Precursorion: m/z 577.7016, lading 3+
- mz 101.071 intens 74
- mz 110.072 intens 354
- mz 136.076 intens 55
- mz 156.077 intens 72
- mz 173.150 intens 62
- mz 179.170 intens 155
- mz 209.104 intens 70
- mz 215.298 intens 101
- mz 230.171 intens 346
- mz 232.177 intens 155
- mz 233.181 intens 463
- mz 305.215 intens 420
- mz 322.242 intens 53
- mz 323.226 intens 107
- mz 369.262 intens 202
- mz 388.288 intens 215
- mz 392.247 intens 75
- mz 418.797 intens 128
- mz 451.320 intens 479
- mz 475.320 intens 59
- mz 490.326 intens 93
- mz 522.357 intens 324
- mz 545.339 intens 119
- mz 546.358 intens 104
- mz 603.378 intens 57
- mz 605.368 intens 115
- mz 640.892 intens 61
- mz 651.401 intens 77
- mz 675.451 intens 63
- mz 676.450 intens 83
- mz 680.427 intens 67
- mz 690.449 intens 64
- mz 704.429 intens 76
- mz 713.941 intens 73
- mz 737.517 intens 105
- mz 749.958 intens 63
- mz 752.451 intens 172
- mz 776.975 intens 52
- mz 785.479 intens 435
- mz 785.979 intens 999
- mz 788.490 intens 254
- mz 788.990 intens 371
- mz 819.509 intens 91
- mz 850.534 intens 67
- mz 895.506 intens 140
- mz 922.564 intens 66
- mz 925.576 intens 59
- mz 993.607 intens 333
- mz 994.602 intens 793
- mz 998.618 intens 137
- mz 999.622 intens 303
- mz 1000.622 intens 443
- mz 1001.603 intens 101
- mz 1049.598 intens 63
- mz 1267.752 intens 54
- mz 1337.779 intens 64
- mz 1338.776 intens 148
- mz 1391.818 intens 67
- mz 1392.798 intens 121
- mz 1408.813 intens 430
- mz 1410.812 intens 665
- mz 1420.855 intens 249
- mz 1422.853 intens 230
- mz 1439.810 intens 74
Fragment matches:
| m/z | ion |
|---|---|
| 451.32 | y1 |
| 522.36 | y2 |
| 651.40 | y3 |
| 752.45 | y4 |
| 895.51 | y5 |
| 737.52 | b1 |
| 369.26 | b1^2+ |
| 418.80 | b2^2+ |
| 490.33 | b3^2+ |
| 605.37 | b5^2+ |
| 640.89 | b6^2+ |
| 305.22 | whole tag |
Candidate: (+304.21)-K(+304.21)VE(+14.02)TEAK(+304.21)
Est. probability: 90%
Competing matches: none close
PTMs: a TMTpro tag on the N-terminus, a TMTpro tag on K1, methylation on E3 and a TMTpro tag on K7 | Calculated mass: 1730.0760 Da | Precursor mass error: +4.0 ppm | Bond coverage: 6 of 6 | Observed mass: 1730.083 Da | Order taken from the database: none

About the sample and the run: The sample originates from Homo sapiens. Experimental condition: material: cells; health: childhood B cell precursor acute lymphoblastic leukemia; extract: soluble protein after heat treatment; fraction: 55. Enzymatic digestion was performed using trypsin. Mass spectrometer Q Exactive HF, fragmentation HCD.